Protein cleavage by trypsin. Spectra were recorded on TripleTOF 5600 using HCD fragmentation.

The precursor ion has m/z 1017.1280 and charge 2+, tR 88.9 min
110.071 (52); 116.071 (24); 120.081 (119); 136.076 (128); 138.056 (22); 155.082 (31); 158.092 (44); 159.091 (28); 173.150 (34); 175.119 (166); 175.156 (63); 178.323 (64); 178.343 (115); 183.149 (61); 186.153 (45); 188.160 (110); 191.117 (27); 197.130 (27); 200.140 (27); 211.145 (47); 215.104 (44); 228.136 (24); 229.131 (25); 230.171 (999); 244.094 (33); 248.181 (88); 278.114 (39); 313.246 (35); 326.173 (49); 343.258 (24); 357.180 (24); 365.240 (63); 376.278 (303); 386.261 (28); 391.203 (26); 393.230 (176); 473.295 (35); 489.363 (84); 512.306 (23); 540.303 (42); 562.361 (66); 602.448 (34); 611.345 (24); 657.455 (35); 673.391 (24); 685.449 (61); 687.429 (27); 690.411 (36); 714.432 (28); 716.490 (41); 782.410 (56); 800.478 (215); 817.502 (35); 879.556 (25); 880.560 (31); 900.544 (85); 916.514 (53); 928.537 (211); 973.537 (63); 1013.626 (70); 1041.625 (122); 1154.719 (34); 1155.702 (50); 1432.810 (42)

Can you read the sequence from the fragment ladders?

The precursor at m/z 1017.1280, charge 2+, has a neutral mass of 2032.241 Da.

Stepping through the y ions from the C-terminus, beginning from water plus a proton (19.018):
y1 376.278: +357.260 = K(+229.16)
y2 489.363: +113.085 = L/I
y3 602.448: +113.085 = L/I
y4 716.490: +114.042 = N
y5 879.556: +163.066 = Y
Difference between MH+ and the last y ion: 1153.69 = a gap, left open

We read the b series from the N-terminus, starting from a proton (1.007):
b2 215.104: +214.097 = tentatively D + V, order unknown
b4 685.449: +470.345 = tentatively K(+229.16) + L/I, order unknown
b5 800.478: +115.029 = D
b6 928.537: +128.059 = Q
b7 1041.625: +113.088 = L/I

Across the two ladders, b 1041.625 to the complement of y 879.556: 113.08 = L/I

The steps fix <214.097><470.345>DQLLYNLLK[TMT6plex], where a mass stands for residues that they leave open. Each L may be isoleucine.

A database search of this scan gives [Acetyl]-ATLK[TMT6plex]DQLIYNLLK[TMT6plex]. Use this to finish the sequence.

214.097 = [Acetyl]-AT (calculated 214.095)
470.345 = LK[TMT6plex] (calculated 470.342)
Peptide mass: 2032.234 Da (calculated).

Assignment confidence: 99%
Annotated peaks:
136.076 imm Y
215.104 b(2)
230.171 tag ion
357.180 DQL internal
376.278 y(1)
391.203 IYN internal
489.363 y(2)
512.306 b(7)-H2O²⁺
602.448 y(3)
657.455 a(4)
685.449 b(4)
687.429 TLK[TMT6plex]D internal
716.490 y(4)
800.478 b(5)
879.556 y(5)
900.544 a(6)
928.537 b(6)
1013.626 a(7)
1041.625 b(7)